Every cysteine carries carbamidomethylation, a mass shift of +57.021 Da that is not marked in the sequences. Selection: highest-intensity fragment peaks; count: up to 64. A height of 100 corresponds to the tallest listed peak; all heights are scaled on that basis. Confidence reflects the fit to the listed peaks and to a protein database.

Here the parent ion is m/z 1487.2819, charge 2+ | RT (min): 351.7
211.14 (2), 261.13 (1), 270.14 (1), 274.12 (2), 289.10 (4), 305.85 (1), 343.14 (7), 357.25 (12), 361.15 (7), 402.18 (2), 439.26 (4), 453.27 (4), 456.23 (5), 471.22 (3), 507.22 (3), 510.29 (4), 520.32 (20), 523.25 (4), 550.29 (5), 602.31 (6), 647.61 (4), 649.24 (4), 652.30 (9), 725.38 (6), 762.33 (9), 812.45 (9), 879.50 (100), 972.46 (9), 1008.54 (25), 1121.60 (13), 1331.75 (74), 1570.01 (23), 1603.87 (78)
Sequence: LCSLCQPLLDAVSANPLLEPYVYPLK, probability 0.90
Modified residues: only the fixed ones; Elemental formula: C136H217N31O39S2; Theoretical neutral mass: 2972.5391 Da; Mass error: +3.4 ppm; Matched intensity: 79%; Backbone bonds with an ion: 10 of 25; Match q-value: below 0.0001; Protein: Eukaryotic translation initiation factor 3 subunit 10, putative (BN1205_047740, B9PUT9); Organism: Toxoplasma gondii; Order taken from the database: L1-C2, L4-Q6, P7-L8, L9-V12, S13-N15, P16-L18, P20-V22, P24-K26
Labelled peaks: y3 +PLK at 357.25, y4 +Y at 520.32, y7 +PYV at 879.50, y8 +E at 1008.54, y11 +PLL at 1331.75, y14 +SAN at 1603.87, b2 +LC at 274.12, b3 +S at 361.15, b6 +LCQ at 762.33, b8 +PL at 972.46, b3-H2O at 343.14, b4-H2O at 456.23, internal PL at 211.14, internal PY at 261.13, internal CQ at 289.10, internal PLLD at 439.26, internal PLLE at 453.27, internal PLLDA at 510.29

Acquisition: The study's record names Homo sapiens and Toxoplasma gondii RH. Experimental condition: strain: RH AP2XII-1 mAID / AP2XI-2 mAID; material: infected human foreskin fibroblast cells; genotype: AP2XII-1 and AP2XI-2 conditional double knockdown (auxin-inducible degron); treatment: indole-3-acetic acid (AP2 depletion); time: 48 h; medium: DMEM with 10% fetal bovine serum. The peptides result from digestion with trypsin. Instrument = Q Exactive HF.